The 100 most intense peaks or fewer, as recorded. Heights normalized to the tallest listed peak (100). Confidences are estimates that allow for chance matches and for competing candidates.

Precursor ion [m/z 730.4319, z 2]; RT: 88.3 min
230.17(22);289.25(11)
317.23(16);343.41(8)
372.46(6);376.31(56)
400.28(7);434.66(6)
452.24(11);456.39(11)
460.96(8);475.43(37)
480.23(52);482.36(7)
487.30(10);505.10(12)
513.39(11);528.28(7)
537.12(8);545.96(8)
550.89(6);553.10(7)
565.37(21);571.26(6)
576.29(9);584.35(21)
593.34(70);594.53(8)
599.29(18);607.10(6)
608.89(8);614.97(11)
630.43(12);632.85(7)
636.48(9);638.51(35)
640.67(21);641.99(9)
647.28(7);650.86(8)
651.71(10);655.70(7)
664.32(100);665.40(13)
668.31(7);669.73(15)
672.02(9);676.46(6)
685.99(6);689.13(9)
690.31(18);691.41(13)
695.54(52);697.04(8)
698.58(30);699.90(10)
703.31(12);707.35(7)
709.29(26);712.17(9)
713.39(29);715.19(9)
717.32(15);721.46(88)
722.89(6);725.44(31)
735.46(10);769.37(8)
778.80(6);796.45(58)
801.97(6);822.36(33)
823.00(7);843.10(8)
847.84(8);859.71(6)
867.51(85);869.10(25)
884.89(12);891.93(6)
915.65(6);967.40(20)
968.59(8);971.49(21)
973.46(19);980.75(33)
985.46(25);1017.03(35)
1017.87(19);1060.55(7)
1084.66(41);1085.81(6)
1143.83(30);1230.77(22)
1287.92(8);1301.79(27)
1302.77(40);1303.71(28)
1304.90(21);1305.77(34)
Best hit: [+229.1629]-SYIAASYVK[+229.1629], very strong
Modified residues: a TMT 6/10/11-plex tag on the N-terminus and a TMT 6/10/11-plex tag on K9; Calculated mass: 1458.8488 Da; Mass error: +0.3 ppm; Cleavages seen: 8 of 8; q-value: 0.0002; From protein: folate gamma-glutamyl hydrolase (PAPYR_5214, A0ABQ8UKI0); Taxon: Paratrimastix pyriformis; Residues whose order the peaks leave open: none
Matched peaks: 376.31 y1, 475.43 y2, 638.51 y3, 725.44 y4, 796.45 y5, 867.51 y6, 980.75 y7, 1143.83 y8, 317.23 b1, 480.23 b2, 593.34 b3, 664.32 b4, 735.46 b5, 822.36 b6, 985.46 b7, 1084.66 b8, 717.32 b5-H2O, 967.40 b7-H2O, 289.25 a1, 452.24 a2, 565.37 a3, 721.46 precursor-H2O++, 594.53 b3 iso1, 665.40 b4 iso1, 968.59 b7-H2O iso1, 1085.81 b8 iso1

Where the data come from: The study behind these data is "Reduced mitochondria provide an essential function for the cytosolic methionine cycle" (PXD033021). Source organism: Paratrimastix pyriformis. Recorded for this sample: material: cells; tmt channels: differential centrifugation subcellular fractions (LOPIT). Protease used: trypsin. Note that the data were acquired on Orbitrap Fusion with CID fragmentation. The fragment scans are low resolution (about ±0.5 m/z).